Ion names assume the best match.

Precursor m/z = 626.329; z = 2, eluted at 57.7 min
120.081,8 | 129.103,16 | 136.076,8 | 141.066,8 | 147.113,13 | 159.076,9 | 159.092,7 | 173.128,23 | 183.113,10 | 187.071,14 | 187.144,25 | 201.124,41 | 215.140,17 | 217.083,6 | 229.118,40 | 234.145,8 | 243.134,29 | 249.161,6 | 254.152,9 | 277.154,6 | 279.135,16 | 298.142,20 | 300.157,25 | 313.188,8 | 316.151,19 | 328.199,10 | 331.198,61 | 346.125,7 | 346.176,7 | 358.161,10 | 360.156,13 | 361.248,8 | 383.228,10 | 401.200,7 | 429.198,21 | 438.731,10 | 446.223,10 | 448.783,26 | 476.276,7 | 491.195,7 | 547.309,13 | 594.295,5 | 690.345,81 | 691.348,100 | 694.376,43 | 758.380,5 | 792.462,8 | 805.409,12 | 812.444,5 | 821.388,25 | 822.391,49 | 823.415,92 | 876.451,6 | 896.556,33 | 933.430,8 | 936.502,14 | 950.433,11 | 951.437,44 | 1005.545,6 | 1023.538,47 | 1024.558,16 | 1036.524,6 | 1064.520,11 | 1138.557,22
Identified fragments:
147.113: y1
361.248: y3
476.276: y4
547.309: y5
694.376: y6
823.415: y7
936.502: y8
1023.538: y9
1138.557: y10
229.118: b2
316.151: b3
129.103: y1-18
805.409: y7-18
298.142: b3-18
758.380: b7-18
201.124: a2
401.200: internal-ADTI
120.081: immonium F
Proposed sequence: LN[Deamidated]SIEFADTIK
Certainty: 99%
Molecular formula: C56H90N12O20; Cleavages seen: 9 of 10

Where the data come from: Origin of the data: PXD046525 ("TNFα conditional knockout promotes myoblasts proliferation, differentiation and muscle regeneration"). Organism(s): Mus musculus. Experimental condition: material: primary myoblasts; genotype: floxed control (Tnf flox); time: 2 days differentiation; extract: cytoplasmic protein fraction. The enzyme used for digestion was trypsin. Fragment spectra were generated by HCD and measured on Orbitrap Exploris 480.